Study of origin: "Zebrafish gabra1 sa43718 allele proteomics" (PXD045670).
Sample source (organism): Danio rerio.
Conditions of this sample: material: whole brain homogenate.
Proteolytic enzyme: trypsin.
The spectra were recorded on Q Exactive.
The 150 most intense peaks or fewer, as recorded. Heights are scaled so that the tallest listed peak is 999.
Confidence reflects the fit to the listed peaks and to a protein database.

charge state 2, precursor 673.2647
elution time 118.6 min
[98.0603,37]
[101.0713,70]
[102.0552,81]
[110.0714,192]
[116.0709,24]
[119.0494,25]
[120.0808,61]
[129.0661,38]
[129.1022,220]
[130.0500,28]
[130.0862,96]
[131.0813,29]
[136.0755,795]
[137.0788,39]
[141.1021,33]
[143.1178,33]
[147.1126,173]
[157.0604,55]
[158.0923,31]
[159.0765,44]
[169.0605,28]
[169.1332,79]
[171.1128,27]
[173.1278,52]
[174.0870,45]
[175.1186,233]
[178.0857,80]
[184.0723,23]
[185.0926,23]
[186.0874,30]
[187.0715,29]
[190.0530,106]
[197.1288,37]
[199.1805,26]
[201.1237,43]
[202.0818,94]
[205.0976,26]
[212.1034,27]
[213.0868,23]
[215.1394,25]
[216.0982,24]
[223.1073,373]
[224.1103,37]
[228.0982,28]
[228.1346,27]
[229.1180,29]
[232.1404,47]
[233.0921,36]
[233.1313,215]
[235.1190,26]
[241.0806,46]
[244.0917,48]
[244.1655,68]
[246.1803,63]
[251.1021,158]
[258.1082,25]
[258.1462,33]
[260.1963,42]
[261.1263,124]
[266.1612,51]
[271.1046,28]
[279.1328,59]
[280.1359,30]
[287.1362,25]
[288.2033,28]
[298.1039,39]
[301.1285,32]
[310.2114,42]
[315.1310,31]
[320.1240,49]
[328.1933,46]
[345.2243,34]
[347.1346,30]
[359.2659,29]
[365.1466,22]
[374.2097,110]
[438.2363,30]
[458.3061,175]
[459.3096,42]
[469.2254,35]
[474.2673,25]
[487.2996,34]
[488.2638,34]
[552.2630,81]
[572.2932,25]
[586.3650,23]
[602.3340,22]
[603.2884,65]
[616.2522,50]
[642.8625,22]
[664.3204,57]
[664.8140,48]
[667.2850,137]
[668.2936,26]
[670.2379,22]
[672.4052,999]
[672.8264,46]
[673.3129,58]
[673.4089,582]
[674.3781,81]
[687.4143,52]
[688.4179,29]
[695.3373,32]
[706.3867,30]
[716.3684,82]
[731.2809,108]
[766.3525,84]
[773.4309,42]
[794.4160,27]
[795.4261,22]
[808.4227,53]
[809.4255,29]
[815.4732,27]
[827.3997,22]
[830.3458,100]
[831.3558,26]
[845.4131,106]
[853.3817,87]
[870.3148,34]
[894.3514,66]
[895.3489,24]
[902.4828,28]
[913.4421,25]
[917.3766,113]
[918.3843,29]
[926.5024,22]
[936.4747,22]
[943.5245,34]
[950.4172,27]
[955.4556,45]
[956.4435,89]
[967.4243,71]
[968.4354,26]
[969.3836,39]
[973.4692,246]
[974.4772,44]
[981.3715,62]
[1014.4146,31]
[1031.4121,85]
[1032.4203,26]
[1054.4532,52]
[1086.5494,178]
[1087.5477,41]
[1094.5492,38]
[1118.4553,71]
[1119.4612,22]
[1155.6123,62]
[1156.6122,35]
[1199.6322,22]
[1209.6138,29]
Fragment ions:
175.1186: y1 +R
469.2254: y3 +FM[Oxidation]
616.2522: y4 +M[Oxidation]
731.2809: y5 +D
894.3514: y6 +Y
981.3715: y7 +S
251.1021: b2 +YS
365.1466: b3 +N
158.0923: y1-NH3
552.2630: y4-CH4SO
667.2850: y5-CH4SO
830.3458: y6-CH4SO
917.3766: y7-CH4SO
1118.4553: y9-CH4SO
233.0921: b2-H2O
347.1346: b3-H2O
223.1073: a2
120.0808: imm F
136.0755: imm Y
137.0788: imm Y isotope
224.1103: a2 isotope
668.2936: y5-CH4SO isotope
831.3558: y6-CH4SO isotope
895.3489: y6 isotope
918.3843: y7-CH4SO isotope
1119.4612: y9-CH4SO isotope
Peptide: YSNSYDM[Oxidation]FM[Oxidation]R [very strong]
Mods: oxidation on M7 and oxidation on M9
Chemical formula: C57H80N14O20S2
Theoretical neutral mass: 1344.5115 Da
Matched intensity: 26%
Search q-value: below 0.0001
Protein: Aspartate--tRNA ligase, cytoplasmic (dars1, A0AUR8)
Precursor neutral mass: 1344.515 Da
Residues whose order the peaks leave open: Y1-S2, F8-M9